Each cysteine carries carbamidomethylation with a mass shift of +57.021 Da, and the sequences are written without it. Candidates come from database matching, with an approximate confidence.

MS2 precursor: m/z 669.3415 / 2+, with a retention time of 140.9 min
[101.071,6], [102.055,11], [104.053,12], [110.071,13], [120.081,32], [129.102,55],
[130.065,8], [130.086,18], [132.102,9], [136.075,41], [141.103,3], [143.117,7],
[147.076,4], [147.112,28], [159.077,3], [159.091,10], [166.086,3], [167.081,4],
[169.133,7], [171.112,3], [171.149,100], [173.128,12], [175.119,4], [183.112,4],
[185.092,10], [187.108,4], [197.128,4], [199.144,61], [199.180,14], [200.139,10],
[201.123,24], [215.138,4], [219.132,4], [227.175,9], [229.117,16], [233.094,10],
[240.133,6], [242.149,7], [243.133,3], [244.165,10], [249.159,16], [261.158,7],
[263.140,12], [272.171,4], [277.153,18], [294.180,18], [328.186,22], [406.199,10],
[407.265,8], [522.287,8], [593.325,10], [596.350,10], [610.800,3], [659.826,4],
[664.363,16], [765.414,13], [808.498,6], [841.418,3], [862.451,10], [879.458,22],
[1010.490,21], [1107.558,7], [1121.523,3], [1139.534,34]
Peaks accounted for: 171.149 a2, 199.144 b2, 129.102 y1-H2O, 1139.534 y10, 120.081 imm(F), 147.112 y1, 201.123 internal VE-CO, 328.186 b3, 879.458 y8, 1010.490 y9, 294.180 y2, 130.086 y1-NH3, 277.153 y2-NH3, 664.363 y6, 229.117 internal VE, 765.414 y7, 104.053 imm(M), 102.055 imm(E), 593.325 y5, 522.287 y4, 407.265 y3, 261.158 internal IF, 610.800 y11-H2O++, 1121.523 y10-H2O
Shortlist:
1. VVEMNTAADIFK | confident
Chemical formula: C59H96N14O19S | Theoretical neutral mass: 1336.6697 Da | Error: -0.9 ppm | Share of listed intensity explained: 64% | Bond coverage: 10 of 11 | Protein match: Cohesin subunit SA-2 (STAG2, Q8N3U4) | Species: Homo sapiens | Stretches of unproven order: none

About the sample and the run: The sample was prepared from Homo sapiens. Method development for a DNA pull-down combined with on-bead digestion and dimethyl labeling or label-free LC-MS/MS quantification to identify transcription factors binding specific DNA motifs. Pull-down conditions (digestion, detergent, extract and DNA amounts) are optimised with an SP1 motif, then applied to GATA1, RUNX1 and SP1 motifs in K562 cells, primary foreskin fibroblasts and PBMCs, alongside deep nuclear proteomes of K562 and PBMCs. Conditions of this sample: strain: K562; treatment: none (nuclear proteome); extract: nuclear extract, FASP digest; method: label-free, UPS2 spike-in. Fragmentation | HCD.